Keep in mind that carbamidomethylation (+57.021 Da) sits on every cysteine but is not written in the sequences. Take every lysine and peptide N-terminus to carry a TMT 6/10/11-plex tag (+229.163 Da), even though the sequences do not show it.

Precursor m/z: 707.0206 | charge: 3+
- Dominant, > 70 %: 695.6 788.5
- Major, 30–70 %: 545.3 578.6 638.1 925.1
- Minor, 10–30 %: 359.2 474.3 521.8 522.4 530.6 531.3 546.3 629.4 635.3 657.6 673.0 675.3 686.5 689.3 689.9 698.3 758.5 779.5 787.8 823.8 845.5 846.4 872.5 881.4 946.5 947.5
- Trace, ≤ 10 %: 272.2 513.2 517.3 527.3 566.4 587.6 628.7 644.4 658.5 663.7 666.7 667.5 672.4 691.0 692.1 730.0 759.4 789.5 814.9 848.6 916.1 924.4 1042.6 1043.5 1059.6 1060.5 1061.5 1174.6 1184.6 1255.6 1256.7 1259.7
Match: GTEN[+0.9840]GVNGTLTSNVADSPR, fairly confident, 95%
Calculated mass: 2118.0392 Da; Matched intensity: 51%; Bonds covered: 12 of 18; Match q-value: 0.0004; Protein match: Translocating chain-associated membrane protein 1 (TRAM1, Q15629); Taxon: Homo sapiens; Stretches of unproven order: G1-E3, N4-G5, N7-T9, P18-R19
Peak assignments: 272.2 [y2] | 359.2 [y3] | 474.3 [y4] | 545.3 [y5] | 644.4 [y6] | 758.5 [y7] | 845.5 [y8] | 946.5 [y9] | 1059.6 [y10] | 666.7 [y13^2] | 517.3 [b3] | 689.3 [b5] | 788.5 [b6] | 1060.5 [b9] | 587.6 [b10^2] | 638.1 [b11^2] | 823.8 [b15^2] | 527.3 [y5-H2O] | 657.6 [y13-H2O^2] | 578.6 [b10-H2O^2] | 530.6 [y10^2 or b9^2] | 546.3 [y5 iso1] | 759.4 [y7 iso1] | 789.5 [b6 iso1] | 846.4 [y8 iso1] | 947.5 [y9 iso1]

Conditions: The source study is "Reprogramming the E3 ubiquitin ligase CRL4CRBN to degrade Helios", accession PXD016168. Sample source (organism): Homo sapiens. Peptides were generated by digestion with trypsin. Mass spectrometer Orbitrap Fusion Lumos, fragmentation CID. Fragments were measured at unit resolution, so match them within 0.5 m/z.